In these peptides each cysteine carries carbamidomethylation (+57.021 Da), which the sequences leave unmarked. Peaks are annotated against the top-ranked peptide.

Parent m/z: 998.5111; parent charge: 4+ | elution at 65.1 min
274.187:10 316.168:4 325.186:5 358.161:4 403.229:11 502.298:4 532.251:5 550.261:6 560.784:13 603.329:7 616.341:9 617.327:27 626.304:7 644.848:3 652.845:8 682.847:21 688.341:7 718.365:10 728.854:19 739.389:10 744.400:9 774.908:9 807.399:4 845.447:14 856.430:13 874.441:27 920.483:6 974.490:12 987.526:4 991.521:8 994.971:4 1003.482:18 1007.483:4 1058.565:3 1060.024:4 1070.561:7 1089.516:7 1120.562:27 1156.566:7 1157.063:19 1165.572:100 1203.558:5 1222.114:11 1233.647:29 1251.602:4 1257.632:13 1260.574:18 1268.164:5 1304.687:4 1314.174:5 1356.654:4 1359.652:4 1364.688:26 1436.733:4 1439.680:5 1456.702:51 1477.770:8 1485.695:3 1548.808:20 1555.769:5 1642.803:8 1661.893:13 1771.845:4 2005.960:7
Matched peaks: y2 +VR = 274.19, y3 +E = 403.23, y4 +V = 502.30, y5 +N = 616.34, y6 +Q = 744.40, y7 +T = 845.45, y8 +E = 974.49, y9 +D = 1089.52, y10 +N = 1203.56, y11 +G = 1260.57, y12 +V = 1359.65, y13 +P = 1456.70, y13²⁺ = 728.85, y14 +V = 1555.77, y15 +S = 1642.80, y16 +E = 1771.85, y18 +PH = 2005.96, y18²⁺ = 1003.48, y19²⁺ +L = 1060.02, y21²⁺ +PN = 1165.57, y22²⁺ +I = 1222.11, y23²⁺ +A = 1257.63, y24²⁺ +L = 1314.17, b3 +LDE = 358.16, b7 = 807.40, b8 +L = 920.48, b9 +A = 991.52, b10 +E = 1120.56, b10²⁺ = 560.78, b11 +L = 1233.65, b11²⁺ = 617.33, b12 +M = 1364.69, b12²⁺ = 682.85, b13 +L = 1477.77, b13²⁺ = 739.39, b14 +A = 1548.81, b14²⁺ = 774.91, b15 +I = 1661.89, b23²⁺ = 1268.16, y13-NH3 = 1439.68, y18-NH3²⁺ = 994.97, y21-H2O²⁺ = 1156.57, y21-NH3²⁺ = 1157.06, int(MLA) = 316.17, int(IPN) = 325.19, int(PHESV) = 550.26, int(PNLPHE) = 688.34
Possible identities:
1) LDEIQAHLAELMLAIPNLPHESVPVGNDETQNVEVR (99%)
Modified residues: none
Theoretical neutral mass: 3990.0157 Da
Error: -0.1 ppm
Explained intensity: 84%
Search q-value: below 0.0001
Species: Cupriavidus necator
Measured neutral mass: 3990.015 Da
Order not fixed by the main ion series: L1-E3, I4-H7, P16-N17, P19-H20, V35-R36

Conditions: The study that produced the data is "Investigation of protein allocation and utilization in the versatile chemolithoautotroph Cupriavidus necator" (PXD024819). This one is from Cupriavidus necator H16. Conditions of this sample: strain: H16 (DSM 428); genome: GCA_000009285.2; material: whole cells; setting: chemostat steady state; medium: minimal medium, ammonium limitation (fructose carbon source); dilution rate: 0.20 per hour. Digestion: trypsin. Spectra were recorded on Q Exactive HF using HCD fragmentation.